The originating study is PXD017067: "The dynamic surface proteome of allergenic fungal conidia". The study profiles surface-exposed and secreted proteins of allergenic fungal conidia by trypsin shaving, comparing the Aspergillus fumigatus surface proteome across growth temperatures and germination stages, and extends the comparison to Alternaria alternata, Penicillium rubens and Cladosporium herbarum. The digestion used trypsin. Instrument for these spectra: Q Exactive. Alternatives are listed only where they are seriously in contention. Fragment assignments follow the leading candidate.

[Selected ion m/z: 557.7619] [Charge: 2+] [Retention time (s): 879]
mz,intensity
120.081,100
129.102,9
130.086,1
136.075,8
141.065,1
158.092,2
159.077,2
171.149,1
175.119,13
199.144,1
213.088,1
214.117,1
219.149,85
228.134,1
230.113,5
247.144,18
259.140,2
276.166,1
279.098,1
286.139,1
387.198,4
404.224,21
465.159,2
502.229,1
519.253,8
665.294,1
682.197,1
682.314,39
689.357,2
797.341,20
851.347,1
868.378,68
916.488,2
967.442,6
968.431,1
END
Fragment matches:
120.081  Imm-F
136.075  Imm-Y
158.092  y1-NH3
175.119  y1
219.149  a2
230.113  QT internal
247.144  b2
259.140  y2-NH3
276.166  y2
279.098  DY internal
286.139  VAD internal
387.198  y3-NH3
404.224  y3
465.159  ADYD internal
502.229  y4-NH3
519.253  y4
665.294  y5-NH3
682.314  y5
797.341  y6
851.347  y7-NH3
868.378  y7
967.442  y8
Top candidate: FVADYDQTR - very strong
Molecular formula: C49H71N13O17
Mass error: +0.1 ppm
Matched intensity: 94%
Cleavages seen: 8 of 8
Protein: Uncharacterized protein (AFUB_097500, B0YE15)
Residues: 110-118
Observed mass: 1113.509 Da